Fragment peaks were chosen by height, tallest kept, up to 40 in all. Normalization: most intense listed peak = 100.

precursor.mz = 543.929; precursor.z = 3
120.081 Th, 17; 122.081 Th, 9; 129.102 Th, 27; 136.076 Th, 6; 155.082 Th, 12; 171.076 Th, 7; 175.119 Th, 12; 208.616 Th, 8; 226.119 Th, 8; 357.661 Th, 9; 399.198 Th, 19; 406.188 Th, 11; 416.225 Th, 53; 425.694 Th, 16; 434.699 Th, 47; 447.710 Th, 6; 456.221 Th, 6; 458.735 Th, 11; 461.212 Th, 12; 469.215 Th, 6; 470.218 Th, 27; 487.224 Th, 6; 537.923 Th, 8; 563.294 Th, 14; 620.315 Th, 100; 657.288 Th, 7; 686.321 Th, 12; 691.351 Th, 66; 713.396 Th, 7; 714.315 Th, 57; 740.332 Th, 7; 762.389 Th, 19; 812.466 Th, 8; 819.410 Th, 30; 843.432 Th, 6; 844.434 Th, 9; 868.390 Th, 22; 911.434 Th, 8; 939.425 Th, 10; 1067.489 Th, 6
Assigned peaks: y1 175.119, y4 416.225, y4++ 208.616, y5 563.294, y6 620.315, y7 691.351, y8 762.389, y9 819.410, y10++ 458.735, b5 487.224, b7 657.288, b8 714.315, b8++ 357.661, b9++ 406.188, b10 868.390, b10++ 434.699, b11 939.425, b11++ 470.218, b13 1067.489, y4-NH3 399.198, b5-H2O 469.215, b10-H2O++ 425.694, b11-H2O++ 461.212, a8 686.321, a11 911.434, parent-H2O+++ 537.923, GP internal 155.082, P(ox)G internal 171.076, PGA internal 226.119, immonium F 120.081
Ranking: {"GERGSP(ox)GGPGAAGFP(ox)GAR": 0.75}

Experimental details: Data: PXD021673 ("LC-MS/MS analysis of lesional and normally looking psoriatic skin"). Species of origin: Homo sapiens. Recorded for this sample: material: healthy skin; clinical group: healthy volunteer. Protein cleavage by trypsin. Spectra were acquired by HCD fragmentation; the instrument was Q Exactive.